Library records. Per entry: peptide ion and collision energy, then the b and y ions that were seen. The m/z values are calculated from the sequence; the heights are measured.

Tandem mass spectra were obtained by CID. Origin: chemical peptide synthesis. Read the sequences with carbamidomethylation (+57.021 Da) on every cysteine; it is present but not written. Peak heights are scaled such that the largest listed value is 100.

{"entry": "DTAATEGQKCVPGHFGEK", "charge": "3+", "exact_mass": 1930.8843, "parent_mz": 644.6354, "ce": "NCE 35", "mz_values": [217.082,240.626,276.155,288.119,309.156,333.177,337.666,359.156,386.193,435.727,451.714,460.204,480.245,515.742,531.730,579.790,581.264,589.246,617.304,629.790,658.301,672.330,674.326,726.830,736.851,771.378,774.326,787.375,800.365,822.894,858.412,870.447,893.397,902.421,1030.477,1062.452,1158.572,1161.521,1315.595], "intensity_values": [3,1,1,3,1,2,1,4,32,2,2,11,3,1,13,3,10,2,3,1,1,10,4,3,10,100,3,38,2,42,53,2,6,6,1,9,1,10,1], "annotation": ["b2","y4^2","y2","b3","y5^2","y3","y6^2","b4","y7^2","y8^2","b9^2","b5","y4","y9^2","b10^2","y10^2","b11^2","b6","y5","b12^2","b13^2","y12^2","y6","b14^2","y13^2","y7","b8","y14^2","b15^2","y15^2","y16^2","y8","b17^2","b9","y9","b10","y10","b11","b13"]}

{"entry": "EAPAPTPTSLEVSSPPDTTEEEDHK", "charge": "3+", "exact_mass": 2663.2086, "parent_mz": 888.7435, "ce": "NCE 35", "mz_values": [284.172,298.140,329.146,369.177,399.199,444.191,466.230,494.715,528.241,552.228,567.277,600.754,649.281,657.284,664.330,692.797,765.378,785.847,786.326,850.368,852.410,906.910,950.426,965.494,988.422,1000.950,1049.477,1094.536,1100.000,1103.449,1148.527,1193.605,1259.559,1268.090,1280.637,1297.554,1367.669,1384.586,1464.722,1471.618,1570.687], "intensity_values": [1,1,1,1,1,2,1,2,1,1,1,1,17,1,1,3,5,3,2,6,3,2,4,1,1,1,61,1,5,1,100,1,1,1,1,3,1,1,1,1,1], "annotation": ["y2","b3","y5^2","b4","y3","y7^2","b5","y8^2","y4","y9^2","b6","y10^2","y11^2","y5","b7","y12^2","b8","y14^2","y6","y15^2","b9","y16^2","y17^2","b10","y8","y18^2","y19^2","b11","y20^2","y9","y21^2","b12","b24^2","y24^2","b13","y11","b14","y12","b15","y13","y14"]}

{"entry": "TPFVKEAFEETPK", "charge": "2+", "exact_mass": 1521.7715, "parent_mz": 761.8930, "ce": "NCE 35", "mz_values": [244.166,345.213,346.176,387.213,411.206,445.245,474.256,525.269,539.774,573.340,589.309,589.790,603.298,640.314,662.843,688.840,702.382,711.369,750.367,773.419,821.404,920.488,950.447,1049.530,1078.542,1177.610,1178.573,1279.620,1324.678,1376.673], "intensity_values": [20,20,37,2,2,31,12,1,25,19,15,15,19,13,100,24,39,28,46,8,48,15,69,17,79,43,53,37,13,4], "annotation": ["y2","y3","b3","b7^2","y7^2","b4","y4","b9^2","y9^2","b5","y10^2","b10^2","y5","b11^2","y11^2","b12^2","b6","y12^2","y6","b7","y7","b8","y8","b9","y9","y10","b10","b11","y11","b12"]}

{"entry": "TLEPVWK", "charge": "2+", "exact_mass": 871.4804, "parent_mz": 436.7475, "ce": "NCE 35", "mz_values": [147.113,215.139,265.160,329.682,333.192,344.182,432.261,441.234,529.313,540.303,658.356,726.382,771.440], "intensity_values": [1,61,1,1,4,18,1,1,54,1,100,3,4], "annotation": ["y1","b2","y4^2","y5^2","y2","b3","y3","b4","y4","b5","y5","b6","y6"]}

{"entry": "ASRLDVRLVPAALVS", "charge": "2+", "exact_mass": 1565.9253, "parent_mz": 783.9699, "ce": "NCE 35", "mz_values": [315.178,318.202,389.239,399.733,428.262,456.275,460.277,463.295,505.809,543.289,554.335,557.329,570.343,589.854,625.372,626.885,642.357,656.398,681.914,704.935,731.449,748.451,769.482,798.458,911.542,925.583,1010.611,1024.651,1107.663,1139.678,1178.700,1249.738,1252.762,1362.822,1461.890], "intensity_values": [4,1,1,3,2,2,1,1,3,81,2,5,1,6,23,1,3,1,54,1,51,2,2,1,2,3,8,100,1,3,1,1,4,1,1], "annotation": ["b3","y3","y4","b7^2","b4","b8^2","y5","y9^2","b9^2","b5","b10^2","y6","y11^2","b11^2","b12^2","y12^2","b6","y7","b13^2","y13^2","b14^2","y14^2","y8","b7","b8","y9","b9","y10","b10","y11","b11","b12","y12","b13","b14"]}

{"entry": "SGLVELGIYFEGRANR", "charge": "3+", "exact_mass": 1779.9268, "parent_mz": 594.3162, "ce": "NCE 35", "mz_values": [175.119,258.145,287.164,289.162,351.686,357.213,360.199,425.220,486.256,506.752,516.300,563.294,573.322,591.804,599.340,648.346,656.361,702.364,711.375,712.868,762.402,769.445,803.915,818.944,847.455,849.433,932.509,1012.496,1079.577,1125.580,1182.601,1208.620,1265.641], "intensity_values": [1,14,2,1,1,10,1,4,7,9,1,7,2,1,1,33,2,1,1,100,86,2,1,7,2,1,1,1,1,1,1,1,1], "annotation": ["y1","b3","y5^2","y2","y6^2","b4","y3","y7^2","b5","y8^2","y4","y9^2","y5","y10^2","b6","y11^2","b7","y6","b13^2","y12^2","y13^2","b8","b15^2","y14^2","y15^2","y7","b9","y8","b10","y9","y10","b11","b12"]}

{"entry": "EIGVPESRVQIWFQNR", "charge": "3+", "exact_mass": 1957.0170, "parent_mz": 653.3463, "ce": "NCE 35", "mz_values": [209.114,243.134,289.162,300.155,375.688,399.224,417.220,432.230,434.730,496.259,496.277,545.793,548.293,564.289,604.835,623.844,625.319,667.360,697.875,712.351,731.881,750.368,780.408,829.942,858.452,863.452,868.452,967.521,991.511,1090.579,1095.579,1208.663,1246.680,1394.743], "intensity_values": [1,1,1,1,1,4,1,1,1,1,1,1,1,1,1,1,1,1,1,1,1,1,100,1,10,1,1,1,1,1,1,1,1,1], "annotation": ["y3^2","b2","y2","b3","y5^2","b4","y3","y6^2","b8^2","y7^2","b5","y8^2","b10^2","y4","b11^2","y9^2","b6","y10^2","b12^2","b7","y11^2","y5","y12^2","y13^2","y14^2","y6","b8","b9","y7","y8","b10","b11","y9","b12"]}